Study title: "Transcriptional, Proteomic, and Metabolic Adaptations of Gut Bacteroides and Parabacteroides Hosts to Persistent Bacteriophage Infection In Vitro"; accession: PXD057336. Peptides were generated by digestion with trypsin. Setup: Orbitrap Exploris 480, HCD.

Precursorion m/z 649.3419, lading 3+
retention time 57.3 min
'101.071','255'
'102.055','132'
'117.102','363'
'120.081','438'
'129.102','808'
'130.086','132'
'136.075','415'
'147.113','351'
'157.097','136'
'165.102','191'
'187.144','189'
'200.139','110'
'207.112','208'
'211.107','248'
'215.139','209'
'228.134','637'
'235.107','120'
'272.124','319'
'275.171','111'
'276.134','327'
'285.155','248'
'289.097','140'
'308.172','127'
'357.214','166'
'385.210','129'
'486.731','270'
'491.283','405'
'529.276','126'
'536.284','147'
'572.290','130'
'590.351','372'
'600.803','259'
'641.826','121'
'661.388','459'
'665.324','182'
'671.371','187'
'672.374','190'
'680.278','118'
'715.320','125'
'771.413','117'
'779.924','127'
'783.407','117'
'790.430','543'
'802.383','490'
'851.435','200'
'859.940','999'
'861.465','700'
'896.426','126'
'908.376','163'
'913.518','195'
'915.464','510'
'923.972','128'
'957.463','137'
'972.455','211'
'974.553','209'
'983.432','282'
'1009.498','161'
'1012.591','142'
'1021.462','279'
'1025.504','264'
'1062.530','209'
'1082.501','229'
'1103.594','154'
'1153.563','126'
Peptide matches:
- VQC[Carbamidomethyl]QAQKELAEAVGSTVK: 0.90
Mods: carbamidomethylation on C3
Formula: C81H140N24O29S
Matched intensity: 51%
Cleavages seen: 12 of 17
Protein match: Polyribonucleotide nucleotidyltransferase (pnp, A0A6N2RIY3)
Organism: Bacteroides intestinalis
Precursor neutral mass: 1945.004 Da
Fragment assignments:
101.07	imm. Q
102.06	imm. E
129.10	y_1-H2O
130.09	y_1-NH3
147.11	y_1
200.14	a_2
211.11	b_2-NH3
228.13	b_2
289.10	internal-QC[Carbamidomethyl]
486.73	b_8(2+)
491.28	y_5
590.35	y_6
661.39	y_7
671.37	y_13-H2O(2+)
715.32	b_6
771.41	y_15-NH3(2+)
779.92	y_15(2+)
790.43	y_8
859.94	y_16(2+)
861.47	y_9
915.46	y_17-NH3(2+)
923.97	y_17(2+)
972.46	b_8
974.55	y_10
1103.59	y_11
Apparently also in the isolation window: VGDILHNFEQK, 2+, precursor 650.34. Ions: b_2 157.10, b_3 272.12, y_2 275.17, b_4 385.21, y_5 665.32, y_6 802.38, b_9 1025.50, b_10 1153.56